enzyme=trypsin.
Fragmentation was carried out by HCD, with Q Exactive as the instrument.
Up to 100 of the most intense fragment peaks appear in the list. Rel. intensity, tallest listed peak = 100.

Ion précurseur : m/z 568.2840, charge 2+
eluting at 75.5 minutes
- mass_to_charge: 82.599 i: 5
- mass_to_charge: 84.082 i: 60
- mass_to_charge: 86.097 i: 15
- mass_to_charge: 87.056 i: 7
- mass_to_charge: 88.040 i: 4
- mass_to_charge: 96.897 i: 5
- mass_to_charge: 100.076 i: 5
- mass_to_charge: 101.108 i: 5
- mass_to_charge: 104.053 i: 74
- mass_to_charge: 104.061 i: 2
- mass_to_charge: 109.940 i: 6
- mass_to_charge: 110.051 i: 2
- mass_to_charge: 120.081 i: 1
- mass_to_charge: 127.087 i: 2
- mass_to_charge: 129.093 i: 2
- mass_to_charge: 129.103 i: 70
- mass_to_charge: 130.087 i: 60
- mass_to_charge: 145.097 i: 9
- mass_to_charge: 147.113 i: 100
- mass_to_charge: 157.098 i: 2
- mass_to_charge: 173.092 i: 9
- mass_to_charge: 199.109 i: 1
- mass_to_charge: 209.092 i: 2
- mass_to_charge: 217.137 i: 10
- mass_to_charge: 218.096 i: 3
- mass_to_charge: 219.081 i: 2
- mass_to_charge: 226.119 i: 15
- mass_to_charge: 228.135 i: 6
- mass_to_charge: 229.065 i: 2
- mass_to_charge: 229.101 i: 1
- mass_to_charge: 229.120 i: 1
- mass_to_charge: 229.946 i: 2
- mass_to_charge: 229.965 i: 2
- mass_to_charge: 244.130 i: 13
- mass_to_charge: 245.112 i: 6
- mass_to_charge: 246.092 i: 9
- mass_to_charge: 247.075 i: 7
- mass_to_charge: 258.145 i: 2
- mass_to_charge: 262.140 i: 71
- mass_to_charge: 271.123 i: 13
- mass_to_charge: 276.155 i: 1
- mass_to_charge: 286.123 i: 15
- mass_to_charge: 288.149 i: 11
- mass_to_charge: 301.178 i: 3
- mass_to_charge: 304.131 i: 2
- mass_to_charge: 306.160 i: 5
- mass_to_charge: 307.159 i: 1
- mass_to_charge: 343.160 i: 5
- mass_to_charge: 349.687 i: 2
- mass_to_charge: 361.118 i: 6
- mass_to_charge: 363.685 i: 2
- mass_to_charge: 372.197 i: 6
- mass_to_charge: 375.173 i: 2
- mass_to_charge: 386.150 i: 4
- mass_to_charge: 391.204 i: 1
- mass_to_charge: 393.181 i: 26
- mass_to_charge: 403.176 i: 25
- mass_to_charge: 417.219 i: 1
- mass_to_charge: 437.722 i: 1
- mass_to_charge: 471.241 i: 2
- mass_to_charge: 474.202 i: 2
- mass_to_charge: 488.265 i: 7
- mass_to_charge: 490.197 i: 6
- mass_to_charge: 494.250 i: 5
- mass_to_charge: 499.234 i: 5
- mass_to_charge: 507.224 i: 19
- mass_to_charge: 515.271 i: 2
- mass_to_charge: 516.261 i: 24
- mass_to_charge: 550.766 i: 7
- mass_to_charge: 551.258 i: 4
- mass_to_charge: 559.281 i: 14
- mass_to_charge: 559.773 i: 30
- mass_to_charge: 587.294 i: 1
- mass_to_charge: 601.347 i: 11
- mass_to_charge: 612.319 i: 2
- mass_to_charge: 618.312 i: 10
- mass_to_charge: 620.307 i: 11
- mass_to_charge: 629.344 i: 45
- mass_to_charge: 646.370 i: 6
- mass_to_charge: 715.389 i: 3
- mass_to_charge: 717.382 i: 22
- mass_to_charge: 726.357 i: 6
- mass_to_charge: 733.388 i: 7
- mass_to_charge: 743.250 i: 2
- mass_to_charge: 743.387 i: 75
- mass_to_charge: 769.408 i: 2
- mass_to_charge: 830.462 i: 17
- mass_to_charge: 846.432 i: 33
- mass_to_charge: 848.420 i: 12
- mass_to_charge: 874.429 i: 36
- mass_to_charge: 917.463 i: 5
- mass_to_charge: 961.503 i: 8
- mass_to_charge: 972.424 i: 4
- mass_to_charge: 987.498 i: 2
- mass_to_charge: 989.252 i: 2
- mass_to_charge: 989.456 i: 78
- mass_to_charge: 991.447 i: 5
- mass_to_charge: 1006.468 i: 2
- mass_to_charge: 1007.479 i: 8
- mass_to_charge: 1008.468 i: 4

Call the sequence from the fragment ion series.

Neutral mass 1134.553 Da (precursor m/z 568.2840, 2+).

From the C-terminus, the y series, with water plus one proton (19.018) as its origin:
y1 147.113: +128.095 = K
y2 262.140: +115.027 = D
y3 393.181: +131.041 = M
y4 507.224: +114.043 = N
y5 620.307: +113.083 = L/I
y6 733.388: +113.081 = L/I
y7 848.420: +115.032 = D
Gap between the last y ion and the whole peptide (MH+): 287.14 = a mass that would fit M + R, or T + W

Series: b; read from: N-terminus; start: a proton (1.007):
b2 288.149: +287.142 = a mass that would fit M + R, or T + W
b3 403.176: +115.027 = D
b4 516.261: +113.085 = L/I
b5 629.344: +113.083 = L/I
b6 743.387: +114.043 = N
b7 874.429: +131.042 = M
b8 989.456: +115.027 = D
The whole peptide (MH+ - H2O) lies 128.09 above the last b ion, matching K

Result: [gap 287.142]DLLNMDK, incomplete where a mass is shown. L stands for leucine or isoleucine, which have the same mass.

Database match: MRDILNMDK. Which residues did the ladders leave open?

287.142 = MR (calculated 287.142)
Its calculated mass is 1134.553 Da, and the precursor gives 1134.553.

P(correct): 99%
Explained peaks: 84.082 (imm K-NH3) | 86.097 (imm L/I) | 87.056 (imm N) | 88.040 (imm D) | 101.108 (imm K) | 104.053 (imm M) | 129.103 (y1-H2O) | 130.087 (y1-NH3) | 147.113 (y1) | 218.096 (internal NM-CO) | 219.081 (internal MD-CO) | 228.135 (internal LN) | 229.120 (internal DI) | 244.130 (y2-H2O) | 245.112 (y2-NH3) | 246.092 (internal NM) | 247.075 (internal MD) | 262.140 (y2) | 271.123 (b2-NH3) | 288.149 (b2) | 361.118 (internal NMD) | 363.685 (b6-NH3²⁺) | 372.197 (b6²⁺) | 375.173 (y3-H2O) | 386.150 (b3-NH3) | 393.181 (y3) | 403.176 (b3) | 437.722 (b7²⁺) | 474.202 (internal LNMD) | 488.265 (a4) | 490.197 (y4-NH3) | 494.250 (y8-NH3²⁺) | 499.234 (b4-NH3) | 507.224 (y4) | 516.261 (b4) | 559.281 (prec-H2O²⁺) | 559.773 (prec-NH3²⁺) | 601.347 (a5) | 612.319 (b5-NH3) | 620.307 (y5) | 629.344 (b5) | 715.389 (y6-H2O) | 726.357 (b6-NH3) | 733.388 (y6) | 743.387 (b6) | 846.432 (a7) | 848.420 (y7) | 874.429 (b7) | 972.424 (b8-NH3) | 987.498 (y8-NH3) | 989.456 (b8)